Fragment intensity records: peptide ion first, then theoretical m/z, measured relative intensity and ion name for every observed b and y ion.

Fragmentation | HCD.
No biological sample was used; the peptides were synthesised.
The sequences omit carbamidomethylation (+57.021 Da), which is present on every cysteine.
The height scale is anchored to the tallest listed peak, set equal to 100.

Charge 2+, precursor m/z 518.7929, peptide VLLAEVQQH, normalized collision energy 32
#1 [156.0768,20] <y1>
#2 [213.1598,100] <b2>
#3 [284.1353,16] <y2>
#4 [326.2438,15] <b3>
#5 [397.2809,3] <b4>
#6 [412.1939,18] <y3>
#7 [412.7167,4] <y7++>
#8 [511.2623,27] <y4>
#9 [526.3235,2] <b5>
#10 [640.3049,40] <y5>
#11 [711.3420,83] <y6>
#12 [824.4261,86] <y7>
#13 [937.5101,9] <y8>

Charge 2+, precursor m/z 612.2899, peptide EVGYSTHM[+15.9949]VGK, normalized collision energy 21
#1 [147.1128,8] <y1>
#2 [204.1343,22] <y2>
#3 [229.1183,31] <b2>
#4 [286.1397,12] <b3>
#5 [303.2027,9] <y3>
#6 [449.2031,13] <b4>
#7 [450.2381,9] <y4>
#8 [469.7237,8] <y8++>
#9 [498.2344,100] <y9++>
#10 [547.7686,25] <y10++>
#11 [587.2970,16] <y5>
#12 [688.3447,18] <y6>
#13 [775.3767,31] <y7>
#14 [938.4400,5] <y8>
#15 [995.4615,51] <y9>
#16 [1020.4455,8] <b9>
#17 [1077.4669,6] <b10>

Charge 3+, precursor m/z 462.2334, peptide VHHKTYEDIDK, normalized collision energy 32
#1 [147.1128,58] <y1>
#2 [237.1346,100] <b2>
#3 [251.6479,10] <b4++>
#4 [262.1397,56] <y2>
#5 [302.1717,9] <b5++>
#6 [374.1935,17] <b3>
#7 [375.2238,30] <y3>
#8 [383.7034,3] <b6++>
#9 [391.6820,3] <y6++>
#10 [448.2247,3] <b7++>
#11 [490.2508,34] <y4>
#12 [502.2885,9] <b4>
#13 [505.7382,28] <b8++>
#14 [506.2533,21] <y8++>
#15 [562.2802,2] <b9++>
#16 [574.7828,97] <y9++>
#17 [619.2933,41] <y5>
#18 [619.7936,8] <b10++>
#19 [643.3122,21] <y10++>
#20 [782.3567,35] <y6>
#21 [883.4044,54] <y7>
#22 [1010.4690,4] <b8>
#23 [1011.4993,25] <y8>

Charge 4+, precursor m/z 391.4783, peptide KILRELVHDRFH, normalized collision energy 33
#1 [156.0768,100] <y1>
#2 [230.1268,7] <y3++>
#3 [242.1863,2] <b2>
#4 [287.6403,34] <y4++>
#5 [303.1452,8] <y2>
#6 [356.1697,49] <y5++>
#7 [377.2527,1] <b6++>
#8 [403.5476,2] <y9+++>
#9 [405.7039,5] <y6++>
#10 [441.2423,38] <y10+++>
#11 [459.2463,21] <y3>
#12 [462.2459,3] <y7++>
#13 [478.9370,80] <y11+++>
#14 [526.7672,3] <y8++>
#15 [552.8298,3] <b9++>
#16 [574.2732,74] <y4>
#17 [604.8178,4] <y9++>
#18 [661.3598,9] <y10++>
#19 [711.3322,31] <y5>
#20 [753.4981,2] <b6>
#21 [810.4006,3] <y6>
#22 [852.5665,1] <b7>

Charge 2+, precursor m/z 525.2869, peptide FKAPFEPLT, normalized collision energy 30
#1 [120.0655,94] <y1>
#2 [233.1496,19] <y2>
#3 [276.1707,44] <b2>
#4 [330.2024,82] <y3>
#5 [347.2078,27] <b3>
#6 [360.6894,23] <b6++>
#7 [409.2158,90] <b7++>
#8 [591.3289,16] <b5>
#9 [703.3661,26] <y6>
#10 [720.3715,100] <b6>
#11 [774.4033,25] <y7>
#12 [902.4982,9] <y8>
#13 [930.5084,34] <b8>

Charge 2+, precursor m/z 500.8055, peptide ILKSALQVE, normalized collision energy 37
#1 [148.0604,100] <y1>
#2 [227.1754,14] <b2>
#3 [247.1288,57] <y2>
#4 [313.7154,4] <b6++>
#5 [355.2704,4] <b3>
#6 [375.1874,3] <y3>
#7 [442.3024,6] <b4>
#8 [513.3395,21] <b5>
#9 [626.4236,28] <b6>
#10 [754.4822,20] <b7>
#11 [774.4356,15] <y7>
#12 [887.5197,6] <y8>

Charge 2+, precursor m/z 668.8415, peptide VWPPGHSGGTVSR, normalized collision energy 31
#1 [175.1190,2] <y1>
#2 [286.1550,6] <b2>
#3 [400.7041,3] <y8++>
#4 [429.2148,1] <y9++>
#5 [477.7412,16] <y10++>
#6 [526.2676,100] <y11++>
#7 [576.3100,2] <y6>
#8 [663.3420,2] <y7>
#9 [800.4009,2] <y8>
#10 [857.4224,3] <y9>
#11 [954.4752,13] <y10>
#12 [1051.5280,14] <y11>

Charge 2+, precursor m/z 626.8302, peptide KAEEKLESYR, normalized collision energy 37
#1 [175.1190,30] <y1>
#2 [200.1394,11] <b2>
#3 [329.1819,10] <b3>
#4 [338.1823,8] <y2>
#5 [425.2143,40] <y3>
#6 [458.2245,11] <b4>
#7 [527.2642,7] <y8++>
#8 [554.2569,46] <y4>
#9 [562.7828,22] <y9++>
#10 [586.3195,7] <b5>
#11 [667.3409,73] <y5>
#12 [795.4359,67] <y6>
#13 [924.4785,65] <y7>
#14 [1053.5211,67] <y8>
#15 [1124.5582,100] <y9>

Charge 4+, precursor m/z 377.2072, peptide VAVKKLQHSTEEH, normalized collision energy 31
#1 [156.0768,100] <y1>
#2 [171.1128,17] <b2>
#3 [285.1194,13] <y2>
#4 [370.1539,9] <y6++>
#5 [412.8826,11] <y10+++>
#6 [414.1619,5] <y3>
#7 [445.9054,17] <y11+++>
#8 [452.7900,2] <b8++>
#9 [469.5844,39] <y12+++>
#10 [490.7253,7] <y8++>
#11 [515.2096,11] <y4>
#12 [554.7727,28] <y9++>
#13 [602.2416,19] <y5>
#14 [618.8202,37] <y10++>
#15 [668.3544,2] <y11++>
#16 [739.3005,9] <y6>
#17 [867.3591,2] <y7>
#18 [980.4432,4] <y8>

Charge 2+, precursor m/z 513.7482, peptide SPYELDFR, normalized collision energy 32
#1 [175.1190,6] <y1>
#2 [185.0921,25] <b2>
#3 [322.1874,100] <y2>
#4 [348.1554,8] <b3>
#5 [421.7058,2] <y6++>
#6 [437.2143,12] <y3>
#7 [470.2322,32] <y7++>
#8 [477.1980,9] <b4>
#9 [550.2984,31] <y4>
#10 [590.2820,1] <b5>
#11 [679.3409,67] <y5>
#12 [705.3090,3] <b6>
#13 [842.4043,88] <y6>
#14 [852.3774,2] <b7>
#15 [939.4570,5] <y7>

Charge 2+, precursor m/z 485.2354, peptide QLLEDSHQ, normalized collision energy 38
#1 [147.0764,100] <y1>
#2 [242.1499,8] <b2>
#3 [284.1353,31] <y2>
#4 [371.1674,20] <y3>
#5 [486.1943,17] <y4>
#6 [615.2369,19] <y5>
#7 [728.3210,11] <y6>

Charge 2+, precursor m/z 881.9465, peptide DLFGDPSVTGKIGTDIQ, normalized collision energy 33
#1 [147.0764,85] <y1>
#2 [229.1183,100] <b2>
#3 [260.1605,24] <y2>
#4 [375.1874,1] <y3>
#5 [376.1867,28] <b3>
#6 [433.2082,16] <b4>
#7 [476.2351,1] <y4>
#8 [533.2566,4] <y5>
#9 [548.2351,19] <b5>
#10 [608.3326,16] <y12++>
#11 [646.3406,11] <y6>
#12 [732.3199,3] <b7>
#13 [774.4356,8] <y7>
#14 [831.4570,26] <y8>
#15 [932.5048,39] <y9>
#16 [1031.5731,9] <y10>
#17 [1118.6052,9] <y11>
#18 [1215.6580,51] <y12>
#19 [1230.6365,3] <b12>
#20 [1330.6849,3] <y13>
#21 [1387.7063,4] <y14>
#22 [1388.7056,4] <b14>

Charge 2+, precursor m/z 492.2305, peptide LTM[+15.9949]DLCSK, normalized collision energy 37
#1 [147.1128,16] <y1>
#2 [215.1390,23] <b2>
#3 [234.1448,39] <y2>
#4 [385.1646,8] <y6++>
#5 [394.1755,100] <y3>
#6 [435.6884,9] <y7++>
#7 [477.2014,12] <b4>
#8 [507.2596,69] <y4>
#9 [622.2865,99] <y5>
#10 [769.3219,46] <y6>
#11 [870.3696,24] <y7>